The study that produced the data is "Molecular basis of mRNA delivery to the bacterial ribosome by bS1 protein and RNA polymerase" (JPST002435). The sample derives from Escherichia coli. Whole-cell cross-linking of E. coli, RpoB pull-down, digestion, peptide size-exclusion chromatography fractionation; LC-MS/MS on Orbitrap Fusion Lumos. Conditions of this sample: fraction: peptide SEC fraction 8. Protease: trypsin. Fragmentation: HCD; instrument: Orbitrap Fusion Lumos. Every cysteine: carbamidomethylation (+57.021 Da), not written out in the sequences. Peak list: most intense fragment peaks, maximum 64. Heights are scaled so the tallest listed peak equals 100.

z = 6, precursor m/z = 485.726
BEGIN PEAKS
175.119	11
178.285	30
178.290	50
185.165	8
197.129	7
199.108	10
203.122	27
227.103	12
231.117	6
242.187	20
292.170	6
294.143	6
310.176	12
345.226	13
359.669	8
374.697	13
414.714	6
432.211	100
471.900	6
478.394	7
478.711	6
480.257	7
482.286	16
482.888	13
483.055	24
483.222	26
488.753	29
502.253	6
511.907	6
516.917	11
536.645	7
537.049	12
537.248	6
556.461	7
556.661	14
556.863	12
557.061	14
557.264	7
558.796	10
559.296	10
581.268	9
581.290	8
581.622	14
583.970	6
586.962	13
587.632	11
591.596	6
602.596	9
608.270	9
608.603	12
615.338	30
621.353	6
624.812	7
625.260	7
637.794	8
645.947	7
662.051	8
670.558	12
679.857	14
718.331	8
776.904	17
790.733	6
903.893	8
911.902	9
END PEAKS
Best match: MVDFHGWM(ox)MPLHYGSQIDEHHAVR - 0.50 or MVDFHGWMM(ox)PLHYGSQIDEHHAVR - 0.45
Organism: Escherichia coli
Identified fragments (first sequence): 175.119 = y1 | 345.226 = y3 | 482.286 = y4 | 310.176 = y5++ | 374.697 = y6++ | 432.211 = y7++ | 488.753 = y8++ | 624.812 = y11++ | 516.917 = y13+++ | 586.962 = y15+++ | 231.117 = b2 | 602.596 = b15+++ | 203.122 = a2 | 482.888 = precursor-NH3^6 | 483.055 = precursor-NH3^6 iso1 | 483.222 = precursor-NH3^6 iso2